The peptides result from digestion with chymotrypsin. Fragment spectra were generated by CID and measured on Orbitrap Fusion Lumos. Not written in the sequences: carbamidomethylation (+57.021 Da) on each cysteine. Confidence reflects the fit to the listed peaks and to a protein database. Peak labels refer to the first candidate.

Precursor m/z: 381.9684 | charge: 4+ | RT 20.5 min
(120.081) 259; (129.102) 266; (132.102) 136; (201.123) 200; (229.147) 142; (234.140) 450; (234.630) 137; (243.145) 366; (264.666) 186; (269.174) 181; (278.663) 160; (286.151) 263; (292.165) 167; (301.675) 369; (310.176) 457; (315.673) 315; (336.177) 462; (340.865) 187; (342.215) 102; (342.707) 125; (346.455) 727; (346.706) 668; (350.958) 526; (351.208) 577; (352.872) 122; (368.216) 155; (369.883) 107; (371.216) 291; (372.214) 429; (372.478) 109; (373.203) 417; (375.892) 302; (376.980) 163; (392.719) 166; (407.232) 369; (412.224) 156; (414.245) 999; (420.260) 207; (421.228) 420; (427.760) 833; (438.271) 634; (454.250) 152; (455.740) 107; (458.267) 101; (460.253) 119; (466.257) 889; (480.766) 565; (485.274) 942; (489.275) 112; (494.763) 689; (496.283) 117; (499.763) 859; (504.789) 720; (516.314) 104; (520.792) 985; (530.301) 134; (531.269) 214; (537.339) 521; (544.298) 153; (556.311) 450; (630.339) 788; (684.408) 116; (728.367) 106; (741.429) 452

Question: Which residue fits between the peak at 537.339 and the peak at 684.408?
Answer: The gap comes to 147.069. The residue that fits is phenylalanine (F), residue mass 147.068.

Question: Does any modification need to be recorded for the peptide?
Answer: No, none to report.

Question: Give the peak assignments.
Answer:
m/z 310.176: y2
m/z 438.271: y3
m/z 537.339: y4
m/z 269.174: y4^2
m/z 684.408: y5
m/z 342.707: y5^2
m/z 741.429: y6
m/z 371.216: y6^2
m/z 427.760: y7^2
m/z 520.792: y9^2
m/z 286.151: b2
m/z 414.245: b3
m/z 243.145: b4^2
m/z 278.663: b5^2
m/z 336.177: b6^2
m/z 392.719: b7^2
m/z 421.228: b8^2
m/z 494.763: b9^2
m/z 544.298: b10^2
m/z 460.253: b12^3
m/z 129.102: y1-H2O
m/z 292.165: y2-H2O
m/z 420.260: y3-H2O
m/z 234.140: b4-H2O^2
m/z 234.630: b4-NH3^2
m/z 412.224: b8-H2O^2
m/z 120.081: imm F

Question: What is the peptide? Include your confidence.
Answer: REKAADIGFVKYK - 0.99

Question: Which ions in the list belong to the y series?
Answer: y2, y3, y4, y5, y6, y7 and y9.

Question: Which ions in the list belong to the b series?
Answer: b2, b3, b4, b5, b6, b7, b8, b9, b10 and b12.

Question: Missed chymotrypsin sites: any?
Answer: The peptide has 2, after F9 and Y12.

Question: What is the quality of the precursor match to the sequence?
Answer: The computed m/z is 381.9688; the error is therefore -1.0 ppm.